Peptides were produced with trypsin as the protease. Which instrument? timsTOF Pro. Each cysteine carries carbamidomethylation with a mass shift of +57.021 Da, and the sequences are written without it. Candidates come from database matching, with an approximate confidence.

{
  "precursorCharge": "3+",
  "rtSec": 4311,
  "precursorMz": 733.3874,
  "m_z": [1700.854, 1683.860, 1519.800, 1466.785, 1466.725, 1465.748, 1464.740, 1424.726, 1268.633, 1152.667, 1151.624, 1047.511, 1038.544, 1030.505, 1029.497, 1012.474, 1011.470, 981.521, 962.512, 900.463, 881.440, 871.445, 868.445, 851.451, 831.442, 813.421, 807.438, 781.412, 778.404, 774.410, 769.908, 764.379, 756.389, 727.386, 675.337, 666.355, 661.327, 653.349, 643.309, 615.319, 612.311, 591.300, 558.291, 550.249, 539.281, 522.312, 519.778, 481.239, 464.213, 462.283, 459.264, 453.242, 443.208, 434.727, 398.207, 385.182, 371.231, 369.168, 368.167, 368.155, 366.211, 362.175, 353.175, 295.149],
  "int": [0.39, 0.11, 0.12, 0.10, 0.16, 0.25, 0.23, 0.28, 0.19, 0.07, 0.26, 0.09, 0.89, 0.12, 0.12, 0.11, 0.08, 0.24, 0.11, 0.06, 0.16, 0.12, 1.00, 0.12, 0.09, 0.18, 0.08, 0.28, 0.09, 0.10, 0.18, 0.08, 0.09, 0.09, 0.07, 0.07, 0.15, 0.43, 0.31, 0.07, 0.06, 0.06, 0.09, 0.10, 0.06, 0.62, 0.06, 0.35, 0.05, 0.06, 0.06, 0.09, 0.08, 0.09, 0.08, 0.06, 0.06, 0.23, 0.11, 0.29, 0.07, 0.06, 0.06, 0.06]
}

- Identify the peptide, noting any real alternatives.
  QQQLYLGSELGISQMPLHR
Match probability: 99%

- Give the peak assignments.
  522.312 y4 | 653.349 y5 | 781.412 y6 | 868.445 y7 | 434.727 y7^2+ | 981.521 y8 | 1038.544 y9 | 519.778 y9^2+ | 1151.624 y10 | 1424.726 y13 | 1700.854 y15 | 385.182 b3 | 661.327 b5 | 774.410 b6 | 831.442 b7 | 1047.511 b9 | 295.149 y2-NH3 | 764.379 y6-NH3 | 1519.800 y14-H2O | 1683.860 y15-NH3 | 962.512 y17-H2O^2+ | 368.155 b3-NH3 | 481.239 b4-NH3 | 643.309 b5-H2O | 756.389 b6-H2O | 813.421 b7-H2O | 900.463 b8-H2O | 1029.497 b9-H2O | 727.386 parent-H2O^3+ | 1030.505 b9-H2O isotope

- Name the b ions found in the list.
  b3, b5, b6, b7 and b9.

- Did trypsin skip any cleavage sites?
  No.

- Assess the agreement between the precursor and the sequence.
  A theoretical m/z of 733.3844 puts the error at +4.1 ppm.

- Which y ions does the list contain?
  y4, y5, y6, y7, y8, y9, y10, y13 and y15.